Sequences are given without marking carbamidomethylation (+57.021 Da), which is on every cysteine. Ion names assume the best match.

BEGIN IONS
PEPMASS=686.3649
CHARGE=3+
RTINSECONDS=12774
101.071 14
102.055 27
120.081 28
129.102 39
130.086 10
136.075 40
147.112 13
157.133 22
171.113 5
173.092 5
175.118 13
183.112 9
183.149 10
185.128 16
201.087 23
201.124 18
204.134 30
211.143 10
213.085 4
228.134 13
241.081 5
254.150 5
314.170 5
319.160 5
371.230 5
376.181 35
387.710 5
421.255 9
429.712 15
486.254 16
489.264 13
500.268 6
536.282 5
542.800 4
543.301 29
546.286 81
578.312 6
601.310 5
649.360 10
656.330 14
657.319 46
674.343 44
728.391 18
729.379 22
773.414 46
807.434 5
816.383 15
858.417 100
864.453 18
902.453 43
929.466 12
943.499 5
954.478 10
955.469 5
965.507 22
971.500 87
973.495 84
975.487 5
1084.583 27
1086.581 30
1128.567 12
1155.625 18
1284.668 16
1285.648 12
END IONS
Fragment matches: 101.071: Imm-Q; 102.055: Imm-E; 129.102: y1-H2O; 130.086: y1-NH3; 147.112: y1; 157.133: internal LA-CO; 171.113: internal GL; 173.092: internal AE-CO; 185.128: internal LA; 201.087: internal AE; 204.134: y2; 228.134: internal VQ; 314.170: internal LAE; 319.160: y3; 371.230: b3; 376.181: y4; 429.712: b7++; 486.254: b8++; 489.264: y5; 500.268: b4; 542.800: b9++; 546.286: y6; 578.312: b10++; 601.310: b5; 656.330: y7-H2O; 657.319: y7-NH3; 674.343: y7; 729.379: b6; 773.414: y8; 858.417: b7; 902.453: y9; 954.478: b8-NH3; 971.500: b8; 973.495: y10; 1084.583: b9; 1086.581: y11; 1155.625: b10; 1284.668: b11
Peptide call: KLEETQELLAEVQGLGDGK
Est. probability: 99%
Modified residues: none | Chemical formula: C88H149N23O33 | Explained intensity: 75% | Bond coverage: 16 of 18 | Source protein: Pleckstrin homology domain-containing family O member 1 (PLEKHO1, Q53GL0) | Location: 315-333 | Species: Homo sapiens | Measured neutral mass: 2056.073 Da

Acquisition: In terms of species, the sample is from Homo sapiens. Proteins were cut into peptides with trypsin. Fragmented using HCD.